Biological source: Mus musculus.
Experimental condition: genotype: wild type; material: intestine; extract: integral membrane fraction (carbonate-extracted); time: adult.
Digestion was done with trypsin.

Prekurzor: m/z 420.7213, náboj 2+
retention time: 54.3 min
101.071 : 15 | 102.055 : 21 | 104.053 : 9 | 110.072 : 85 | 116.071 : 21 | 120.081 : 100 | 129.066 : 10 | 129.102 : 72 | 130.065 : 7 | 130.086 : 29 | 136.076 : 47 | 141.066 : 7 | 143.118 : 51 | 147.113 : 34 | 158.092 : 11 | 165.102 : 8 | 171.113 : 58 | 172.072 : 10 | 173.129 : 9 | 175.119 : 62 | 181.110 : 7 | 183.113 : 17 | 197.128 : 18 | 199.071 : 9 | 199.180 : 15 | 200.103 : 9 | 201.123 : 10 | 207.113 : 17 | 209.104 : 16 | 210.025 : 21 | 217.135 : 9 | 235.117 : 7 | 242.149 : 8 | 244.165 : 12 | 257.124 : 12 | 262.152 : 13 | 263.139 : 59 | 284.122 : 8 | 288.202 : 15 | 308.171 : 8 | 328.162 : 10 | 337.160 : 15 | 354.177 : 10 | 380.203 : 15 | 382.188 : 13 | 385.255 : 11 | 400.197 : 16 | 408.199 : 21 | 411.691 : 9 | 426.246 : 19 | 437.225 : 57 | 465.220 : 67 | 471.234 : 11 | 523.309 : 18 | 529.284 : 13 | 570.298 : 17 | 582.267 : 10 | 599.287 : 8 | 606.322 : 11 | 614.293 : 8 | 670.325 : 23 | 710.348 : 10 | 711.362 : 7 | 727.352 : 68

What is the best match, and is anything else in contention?
LGAQAHPF - 99%

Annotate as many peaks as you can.
101.071 = immonium Q, 110.072 = immonium H, 120.081 = immonium F, 143.118 = a2, 171.113 = b2, 242.149 = b3, 257.124 = int(GAQ), 263.139 = y2, 328.162 = int(GAQA), 337.160 = int(QAH), 382.188 = y3-18, 400.197 = y3, 408.199 = int(AQAH), 471.234 = y4, 582.267 = y5-17, 599.287 = y5, 670.325 = y6, 727.352 = y7